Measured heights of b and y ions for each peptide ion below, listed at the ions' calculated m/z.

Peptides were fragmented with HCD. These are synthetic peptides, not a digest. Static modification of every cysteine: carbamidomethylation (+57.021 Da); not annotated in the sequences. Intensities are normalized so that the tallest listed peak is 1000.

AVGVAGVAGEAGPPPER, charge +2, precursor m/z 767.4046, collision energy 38
(171.113 403) "b(2)"
(175.119 247) "y(1)"
(228.134 1000) "b(3)"
(304.162 7) "y(2)"
(327.203 151) "b(4)"
(398.240 41) "b(5)"
(401.214 108) "y(3)"
(455.261 146) "b(6)"
(498.267 125) "y(4)"
(554.330 21) "b(7)"
(595.320 398) "y(5)"
(652.341 383) "y(6)"
(723.378 560) "y(7)"
(852.421 91) "y(8)"
(909.442 649) "y(9)"
(980.480 949) "y(10)"
(1079.548 162) "y(11)"
(1136.569 618) "y(12)"
(1207.607 705) "y(13)"
(1306.675 17) "y(14)"
(1363.696 119) "y(15)"

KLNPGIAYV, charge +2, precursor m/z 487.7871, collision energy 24
(118.086 272) "y(1)"
(242.186 16) "b(2)"
(255.655 5) "b(5)^2"
(281.150 362) "y(2)"
(312.197 36) "b(6)^2"
(347.716 141) "b(7)^2"
(352.187 49) "y(3)"
(356.229 116) "b(3)"
(429.248 56) "b(8)^2"
(510.303 28) "b(5)"
(619.345 160) "y(6)"
(623.388 266) "b(6)"
(694.425 1000) "b(7)"
(733.388 17) "y(7)"
(857.488 578) "b(8)"

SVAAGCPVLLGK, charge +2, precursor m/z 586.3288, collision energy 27
(147.113 26) "y(1)"
(187.108 1000) "b(2)"
(204.134 333) "y(2)"
(258.145 740) "b(3)"
(313.715 11) "y(6)^2"
(317.218 160) "y(3)"
(329.182 187) "b(4)"
(386.203 33) "b(5)"
(393.731 53) "y(7)^2"
(422.241 62) "y(8)^2"
(430.302 119) "y(4)"
(457.760 89) "y(9)^2"
(493.279 427) "y(10)^2"
(529.371 10) "y(5)"
(542.813 19) "y(11)^2"
(546.234 28) "b(6)"
(626.424 582) "y(6)"
(742.355 14) "b(8)"
(786.454 164) "y(7)"
(843.476 747) "y(8)"
(855.439 16) "b(9)"
(914.513 459) "y(9)"
(968.523 21) "b(10)"
(985.550 872) "y(10)"
(1025.545 2) "b(11)"

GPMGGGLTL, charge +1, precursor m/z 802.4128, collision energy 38
(155.081 1000) "b(2)"
(233.150 486) "y(2)"
(286.122 283) "b(3)"
(343.143 229) "b(4)"
(400.165 204) "b(5)"
(457.186 285) "b(6)"
(570.270 85) "b(7)"
(745.391 34) "y(8)"

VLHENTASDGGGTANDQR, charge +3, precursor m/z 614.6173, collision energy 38
(175.119 304) "y(1)"
(303.178 1000) "y(2)"
(347.680 71) "b(6)^2"
(350.219 221) "b(3)"
(418.204 118) "y(3)"
(479.261 114) "b(4)"
(532.247 455) "y(4)"
(603.284 618) "y(5)"
(694.352 237) "b(6)"
(704.332 263) "y(6)"
(761.354 170) "y(7)"
(765.389 99) "b(7)"
(818.375 186) "y(8)"
(875.397 200) "y(9)"
(1077.456 104) "y(11)"